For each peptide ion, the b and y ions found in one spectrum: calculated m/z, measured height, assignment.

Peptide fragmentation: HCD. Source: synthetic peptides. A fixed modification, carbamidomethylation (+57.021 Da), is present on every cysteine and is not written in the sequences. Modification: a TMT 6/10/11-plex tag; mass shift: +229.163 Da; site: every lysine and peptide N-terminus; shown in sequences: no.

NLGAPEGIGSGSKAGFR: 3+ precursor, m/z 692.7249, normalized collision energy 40
175.1190  50% = y1, 344.2131  53% = b1, 379.2088  7% = y3
447.7716  2% = y6(2+), 450.2459  7% = y4, 457.2972  27% = b2
476.2823  4% = y7(2+), 514.3187  58% = b3, 519.7983  6% = y8(2+)
548.3090  12% = y9(2+), 585.3558  100% = b4, 604.8511  3% = y10(2+)
633.3618  35% = y11(2+), 682.4086  2% = b5, 697.8831  5% = y12(2+)
746.4095  48% = y13(2+), 781.9280  10% = y14(2+), 810.4388  22% = y15(2+)
811.4511  18% = b6, 813.9644  4% = b13(2+), 849.4830  3% = b14(2+)
866.9808  12% = y16(2+), 868.4726  33% = b7, 894.5359  4% = y6
951.5279  20% = b16(2+), 981.5566  5% = b8, 1038.5781  11% = b9
1095.6108  38% = y9, 1208.6949  6% = y10, 1265.7163  16% = y11
1394.7589  5% = y12, 1491.8118  25% = y13, 1562.8489  3% = y14
1619.8702  5% = y15

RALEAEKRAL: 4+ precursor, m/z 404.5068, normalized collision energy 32
132.1019  11% = y1, 193.6393  14% = b1(2+), 229.1579  7% = b2(2+)
350.2212  30% = b4(2+), 358.7527  23% = y4(2+), 385.7397  29% = b5(2+)
419.5957  42% = b7(3+), 423.2740  11% = y5(2+), 450.2610  38% = b6(2+)
458.7925  84% = y6(2+), 523.3138  100% = y7(2+), 579.8558  25% = y8(2+)
615.3744  26% = y9(2+)

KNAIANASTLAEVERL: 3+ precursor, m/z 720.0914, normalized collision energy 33
288.2030  17% = y2, 386.7577  100% = b3(2+), 443.2997  100% = b4(2+)
478.8183  67% = b5(2+), 516.3140  17% = y4, 535.8398  100% = b6(2+)
571.3583  67% = b7(2+), 614.8743  50% = b8(2+), 665.3982  50% = b9(2+)
716.3937  50% = y6, 721.9402  33% = b10(2+), 757.4587  17% = b11(2+)
821.9800  50% = b12(2+), 829.4778  17% = y7, 930.5255  17% = y8
1017.5575  50% = y9, 1088.5946  17% = y10, 1202.6376  33% = y11
1273.6747  33% = y12

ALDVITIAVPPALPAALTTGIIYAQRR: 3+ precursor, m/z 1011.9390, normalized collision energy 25
175.1190  4% = y1, 301.2073  3% = b1, 414.2914  5% = b2
529.3184  23% = b3, 530.3157  2% = y4, 628.3867  13% = b4
741.4708  17% = b5, 765.9412  3% = y14(2+), 842.5185  9% = b6
906.5281  2% = y17(2+), 955.0545  100% = y18(2+), 1004.5887  34% = y19(2+)
1026.6396  24% = b8, 1040.1073  49% = y20(2+), 1096.6493  14% = y21(2+)
1125.7081  45% = b9, 1147.1732  34% = y22(2+), 1203.7152  22% = y23(2+)
1253.2494  34% = y24(2+), 1310.7629  7% = y25(2+), 1367.3049  4% = y26(2+)
1430.3491  2% = b26(2+)

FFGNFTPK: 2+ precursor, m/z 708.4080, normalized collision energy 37
376.2757  14% = y1, 377.2386  40% = b1, 473.3285  100% = y2
524.3070  16% = b2, 574.3762  17% = y3, 581.3285  10% = b3
695.3714  27% = b4, 721.4446  7% = y4, 835.4875  4% = y5
842.4398  23% = b5, 892.5090  11% = y6, 943.4875  27% = b6
1039.5774  13% = y7